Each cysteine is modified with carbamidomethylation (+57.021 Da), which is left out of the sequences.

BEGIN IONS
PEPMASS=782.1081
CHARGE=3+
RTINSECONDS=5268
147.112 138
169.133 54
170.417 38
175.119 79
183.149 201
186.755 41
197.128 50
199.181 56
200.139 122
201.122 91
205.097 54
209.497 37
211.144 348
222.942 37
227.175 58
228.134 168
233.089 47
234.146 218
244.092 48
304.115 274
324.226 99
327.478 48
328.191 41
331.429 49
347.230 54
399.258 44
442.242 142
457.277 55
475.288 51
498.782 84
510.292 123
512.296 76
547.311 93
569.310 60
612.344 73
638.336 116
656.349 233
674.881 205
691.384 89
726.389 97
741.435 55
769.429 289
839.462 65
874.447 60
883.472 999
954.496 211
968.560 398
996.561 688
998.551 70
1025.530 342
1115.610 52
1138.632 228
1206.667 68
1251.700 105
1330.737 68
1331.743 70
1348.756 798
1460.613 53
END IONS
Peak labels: 883.472 -> b9, 1348.756 -> y12, 996.561 -> b10, 968.560 -> a10, 211.144 -> internal IP, 1025.530 -> y9, 769.429 -> b8, 656.349 -> b7, 1138.632 -> y10, 234.146 -> y2, 954.496 -> y8, 674.881 -> y12^2, 183.149 -> internal IP-CO, 228.134 -> internal IN, 442.242 -> b9^2, 147.112 -> y1, 510.292 -> internal PLLAD, 200.139 -> internal IN-CO, 638.336 -> b7-H2O, 1251.700 -> y11, 324.226 -> internal IPL, 726.389 -> y6, 547.311 -> b11^2, 201.122 -> internal SI, 498.782 -> b10^2, 512.296 -> b5, 612.344 -> y5, 1331.743 -> y12-NH3, 1330.737 -> y12-H2O, 839.462 -> y7, 569.310 -> b6, 227.175 -> internal LL, 199.181 -> internal LL-CO, 741.435 -> a8, 457.277 -> y4-H2O, 347.230 -> y3, 475.288 -> y4
Leading candidate: RQGGLGSINIPLLADLNHQISK
Confidence: high, 99%
Modifications: none
Elemental formula: C102H174N32O31
Calculated mass: 2343.3023 Da
Precursor mass error: +0.1 ppm
Intensity explained: 85%
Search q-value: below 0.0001
From protein: Peroxiredoxin-4 (PRDX4, Q9BGI2)

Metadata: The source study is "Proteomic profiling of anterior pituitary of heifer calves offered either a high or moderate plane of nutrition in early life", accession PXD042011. The analysed material came from Bos taurus. Conditions of this sample: material: anterior pituitary; time: 21 weeks of age. Proteolytic enzyme: trypsin. Tandem mass spectra were obtained on Q Exactive HF by means of HCD fragmentation.